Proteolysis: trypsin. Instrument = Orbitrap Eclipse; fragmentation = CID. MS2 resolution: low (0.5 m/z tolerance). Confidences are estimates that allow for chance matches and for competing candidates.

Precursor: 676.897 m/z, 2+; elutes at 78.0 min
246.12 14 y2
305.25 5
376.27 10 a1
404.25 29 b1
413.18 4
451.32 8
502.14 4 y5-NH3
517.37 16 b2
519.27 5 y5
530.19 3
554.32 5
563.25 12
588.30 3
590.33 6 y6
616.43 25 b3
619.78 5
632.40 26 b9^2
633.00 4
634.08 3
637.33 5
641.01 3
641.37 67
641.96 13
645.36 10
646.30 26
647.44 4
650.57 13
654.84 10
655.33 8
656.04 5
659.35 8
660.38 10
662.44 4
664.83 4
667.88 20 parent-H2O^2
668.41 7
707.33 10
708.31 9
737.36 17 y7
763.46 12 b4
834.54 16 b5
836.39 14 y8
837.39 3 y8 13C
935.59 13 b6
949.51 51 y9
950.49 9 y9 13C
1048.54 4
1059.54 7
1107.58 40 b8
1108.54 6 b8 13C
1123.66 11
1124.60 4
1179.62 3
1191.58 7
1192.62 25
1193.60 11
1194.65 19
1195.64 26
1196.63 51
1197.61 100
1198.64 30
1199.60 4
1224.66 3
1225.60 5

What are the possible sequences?
[+304.2071]-VLVFATGDRA - confident, 99%

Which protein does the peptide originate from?
Large ribosomal subunit protein uL1 (rplA, A0A291QDL4), residues 74 to 83.

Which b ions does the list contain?
b1, b2, b3, b4, b5, b6, b8 and b9.